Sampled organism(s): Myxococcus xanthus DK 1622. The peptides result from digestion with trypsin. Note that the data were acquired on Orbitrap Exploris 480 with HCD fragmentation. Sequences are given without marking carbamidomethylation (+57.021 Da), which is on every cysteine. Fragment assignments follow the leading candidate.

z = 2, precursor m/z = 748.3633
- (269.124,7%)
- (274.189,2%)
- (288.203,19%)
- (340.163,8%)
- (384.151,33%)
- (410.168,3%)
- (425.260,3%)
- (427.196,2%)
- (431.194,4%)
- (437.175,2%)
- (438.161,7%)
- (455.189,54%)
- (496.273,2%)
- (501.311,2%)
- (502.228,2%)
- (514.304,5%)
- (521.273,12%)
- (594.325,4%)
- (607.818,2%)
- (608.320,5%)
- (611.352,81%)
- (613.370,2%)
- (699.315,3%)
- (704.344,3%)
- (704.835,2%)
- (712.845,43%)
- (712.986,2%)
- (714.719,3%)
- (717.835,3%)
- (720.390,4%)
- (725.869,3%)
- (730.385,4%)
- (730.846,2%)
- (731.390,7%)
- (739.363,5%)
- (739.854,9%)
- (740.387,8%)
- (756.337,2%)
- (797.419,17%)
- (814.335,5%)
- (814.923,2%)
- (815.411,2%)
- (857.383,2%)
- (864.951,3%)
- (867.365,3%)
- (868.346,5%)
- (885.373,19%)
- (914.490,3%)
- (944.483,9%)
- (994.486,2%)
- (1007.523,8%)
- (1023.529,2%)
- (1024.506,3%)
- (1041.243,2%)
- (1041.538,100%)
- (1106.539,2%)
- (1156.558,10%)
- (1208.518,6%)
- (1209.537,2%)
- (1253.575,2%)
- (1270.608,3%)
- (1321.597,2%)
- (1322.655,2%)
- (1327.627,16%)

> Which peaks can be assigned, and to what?
288.203: y_2+
514.304: y_4+
611.352: y_5+
740.387: y_6+
797.419: y_7+
944.483: y_8+
1041.538: y_9+
521.273: y_9++
1156.558: y_10+
1270.608: y_11+
1327.627: y_12+
712.845: y_13++
340.163: b_4+
455.189: b_5+
699.315: b_7+
756.337: b_8+
885.373: b_9+
1208.518: b_12+
1321.597: b_13+
594.325: y_5-NH3+
1023.529: y_9-H2O+
1024.506: y_9-NH3+
1253.575: y_11-NH3+
437.175: b_5-H2O+
438.161: b_5-NH3+
867.365: b_9-H2O+
868.346: b_9-NH3+
427.196: a_5+
857.383: a_9+
739.363: p-H2O++
739.854: p-NH3++
269.124: internal-PGN
384.151: internal-PGND
431.194: internal-PFGE

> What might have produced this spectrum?
APGNDPFGEPPEIR (prob. 99%)